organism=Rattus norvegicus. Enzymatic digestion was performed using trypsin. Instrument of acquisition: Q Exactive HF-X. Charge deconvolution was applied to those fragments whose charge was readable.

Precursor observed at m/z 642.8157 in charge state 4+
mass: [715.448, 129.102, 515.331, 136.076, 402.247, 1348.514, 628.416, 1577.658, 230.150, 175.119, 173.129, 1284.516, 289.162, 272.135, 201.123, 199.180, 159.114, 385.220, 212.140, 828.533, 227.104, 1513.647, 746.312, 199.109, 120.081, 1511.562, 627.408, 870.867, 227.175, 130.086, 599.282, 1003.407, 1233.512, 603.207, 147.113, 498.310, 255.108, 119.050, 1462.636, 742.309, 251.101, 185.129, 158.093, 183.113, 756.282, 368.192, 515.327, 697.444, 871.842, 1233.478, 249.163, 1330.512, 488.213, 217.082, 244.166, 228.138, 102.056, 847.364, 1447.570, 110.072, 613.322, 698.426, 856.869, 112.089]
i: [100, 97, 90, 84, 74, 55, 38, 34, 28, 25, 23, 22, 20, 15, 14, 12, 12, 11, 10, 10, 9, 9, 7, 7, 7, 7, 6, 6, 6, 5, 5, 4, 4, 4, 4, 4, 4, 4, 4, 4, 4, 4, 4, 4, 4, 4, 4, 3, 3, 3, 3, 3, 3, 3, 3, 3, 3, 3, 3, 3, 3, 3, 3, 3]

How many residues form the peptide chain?
It has 21 residues.

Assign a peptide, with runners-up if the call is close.
TKPESERM[Oxidation]PC[Carbamidomethyl]TEDYLSLILNR
ID confidence: probable, 95%
Lower-ranked matches: n/a

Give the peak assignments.
* 175.119 = y1
* 289.162 = y2
* 402.247 = y3
* 515.331 = y4
* 628.416 = y5
* 715.448 = y6
* 828.533 = y7
* 230.150 = b2
* 1462.636 = b12
* 488.213 = b12+++
* 1577.658 = b13
* 870.867 = b14++
* 158.093 = y1-NH3
* 272.135 = y2-NH3
* 385.220 = y3-NH3
* 698.426 = y6-NH3
* 212.140 = b2-H2O
* 173.129 = internal-LS-CO
* 183.113 = internal-LS-H2O
* 199.109 = internal-PE-CO
* 199.180 = internal-LI-CO
* 201.123 = internal-LS
* 217.082 = internal-ES
* 227.104 = internal-PE
* 227.175 = internal-LI
* 599.282 = internal-PESER
* 603.207 = internal-PC[Carbamidomethyl]TED
* 746.312 = internal-PESERM[Oxidation]
* 102.056 = immonium E
* 112.089 = immonium R-NH3
* 136.076 = immonium Y

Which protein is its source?
Albumin (ALB, P02769, Bos taurus), residues 462 to 482.

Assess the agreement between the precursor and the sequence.
The calculated m/z is 642.8163, so the error is -0.9 ppm.

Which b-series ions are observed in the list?
b2, b12, b13 and b14.